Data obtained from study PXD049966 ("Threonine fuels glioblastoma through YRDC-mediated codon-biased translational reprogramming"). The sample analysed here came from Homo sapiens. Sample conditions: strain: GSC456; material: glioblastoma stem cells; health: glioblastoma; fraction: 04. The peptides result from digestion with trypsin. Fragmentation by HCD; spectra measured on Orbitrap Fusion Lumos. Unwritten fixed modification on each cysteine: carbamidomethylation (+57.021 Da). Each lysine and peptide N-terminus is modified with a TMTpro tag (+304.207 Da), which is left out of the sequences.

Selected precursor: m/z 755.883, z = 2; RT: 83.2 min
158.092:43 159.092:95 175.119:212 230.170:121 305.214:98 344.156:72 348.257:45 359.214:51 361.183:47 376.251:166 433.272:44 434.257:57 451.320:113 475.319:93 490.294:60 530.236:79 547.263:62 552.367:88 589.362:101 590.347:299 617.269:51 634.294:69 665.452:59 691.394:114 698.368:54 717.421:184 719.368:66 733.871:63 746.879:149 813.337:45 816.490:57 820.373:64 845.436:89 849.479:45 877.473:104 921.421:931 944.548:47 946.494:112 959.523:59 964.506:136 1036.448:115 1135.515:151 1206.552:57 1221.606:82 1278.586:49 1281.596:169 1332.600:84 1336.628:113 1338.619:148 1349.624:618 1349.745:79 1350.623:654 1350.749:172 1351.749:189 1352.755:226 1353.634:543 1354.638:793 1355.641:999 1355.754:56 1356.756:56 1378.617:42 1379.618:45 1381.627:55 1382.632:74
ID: AVDTWSWGER 0.99
Share of listed intensity explained: 33%
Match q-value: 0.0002
Protein's organism: Homo sapiens
Measured neutral mass: 1509.751 Da
Matched peaks: 158.092 (y1-NH3) | 159.092 (W immonium) | 175.119 (y1) | 305.214 (whole tag) | 344.156 (y3-NH3) | 348.257 (a1) | 361.183 (y3) | 376.251 (b1) | 475.319 (b2) | 530.236 (y4-NH3) | 547.263 (y4) | 590.347 (b3) | 617.269 (y5-NH3) | 634.294 (y5) | 691.394 (b4) | 746.879 (p-H2O++) | 820.373 (y6) | 849.479 (a5) | 877.473 (b5) | 921.421 (y7) | 946.494 (b6-H2O) | 964.506 (b6) | 1036.448 (y8) | 1135.515 (y9)